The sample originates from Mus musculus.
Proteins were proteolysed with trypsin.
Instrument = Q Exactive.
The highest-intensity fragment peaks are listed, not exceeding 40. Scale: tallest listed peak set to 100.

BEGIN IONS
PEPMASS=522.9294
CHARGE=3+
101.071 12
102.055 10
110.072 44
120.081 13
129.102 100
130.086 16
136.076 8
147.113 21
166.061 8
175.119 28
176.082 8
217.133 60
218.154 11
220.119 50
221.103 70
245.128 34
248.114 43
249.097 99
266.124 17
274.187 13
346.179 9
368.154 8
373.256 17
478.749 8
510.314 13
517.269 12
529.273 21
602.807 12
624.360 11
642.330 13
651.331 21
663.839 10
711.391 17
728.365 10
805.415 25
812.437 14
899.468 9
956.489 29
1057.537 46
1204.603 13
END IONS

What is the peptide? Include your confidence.
QHPFTGSTSNHVVR
Confidence: 0.99
Other contenders: -

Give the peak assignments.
[(249.097, "b2-NH3"), (217.133, "internal-PF-CO"), (1057.537, "y10"), (110.072, "imm(H)"), (248.114, "b2-H2O"), (245.128, "internal-PF"), (956.489, "y9"), (175.119, "y1"), (529.273, "y10 2+"), (651.331, "y12 2+"), (373.256, "y3"), (711.391, "y6"), (266.124, "b2"), (812.437, "y7"), (274.187, "y2"), (120.081, "imm(F)"), (510.314, "y4"), (642.330, "y12-H2O 2+"), (1204.603, "y11"), (101.071, "a1"), (602.807, "y11 2+"), (624.360, "y5"), (899.468, "y8"), (478.749, "y9 2+")]